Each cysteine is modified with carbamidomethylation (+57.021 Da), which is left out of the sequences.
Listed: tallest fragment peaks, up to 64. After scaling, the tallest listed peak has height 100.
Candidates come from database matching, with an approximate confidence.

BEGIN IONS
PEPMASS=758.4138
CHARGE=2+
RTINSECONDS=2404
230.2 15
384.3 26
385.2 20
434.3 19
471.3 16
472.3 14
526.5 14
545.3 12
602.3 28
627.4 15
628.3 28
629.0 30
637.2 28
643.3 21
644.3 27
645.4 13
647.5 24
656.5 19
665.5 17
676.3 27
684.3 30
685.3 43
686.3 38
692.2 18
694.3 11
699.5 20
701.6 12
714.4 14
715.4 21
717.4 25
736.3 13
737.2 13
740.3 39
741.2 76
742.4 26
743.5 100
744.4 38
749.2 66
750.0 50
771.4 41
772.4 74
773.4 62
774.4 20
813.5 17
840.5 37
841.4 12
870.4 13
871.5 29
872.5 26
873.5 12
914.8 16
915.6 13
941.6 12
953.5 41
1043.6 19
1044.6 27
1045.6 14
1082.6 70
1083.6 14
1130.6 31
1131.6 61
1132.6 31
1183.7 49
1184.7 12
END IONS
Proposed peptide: LEQQNKVLETKW (confidence 0.98)
Chemical formula: C68H110N18O21 | Calculated monoisotopic mass: 1514.8093 Da | Precursor mass error: +2.5 ppm | Matched intensity: 21% | Backbone bonds with an ion: 4 of 11 | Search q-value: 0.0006 | Measured neutral mass: 1514.813 Da | Order not fixed by the main ion series: L1-V7, K11-W12
Annotation: b9 (1082.6) | precursor-H2O++ (749.2) | b10 (1183.7) | b8 (953.5) | b7 (840.5) | y5 (676.3) | y3 (434.3) | a4 (471.3) | b9 isotope (1083.6) | b7 isotope (841.4) | b10 isotope (1184.7) | y4-H2O (545.3)

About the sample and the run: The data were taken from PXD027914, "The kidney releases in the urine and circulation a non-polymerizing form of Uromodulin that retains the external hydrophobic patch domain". Sampled organism(s): Homo sapiens. Conditions of this sample: method: Orbitrap Fusion Lumos, chymotrypsin digest, CID. The peptides result from digestion with chymotrypsin. Peptide fragmentation: CID. Fragment m/z values are accurate only to about 0.5.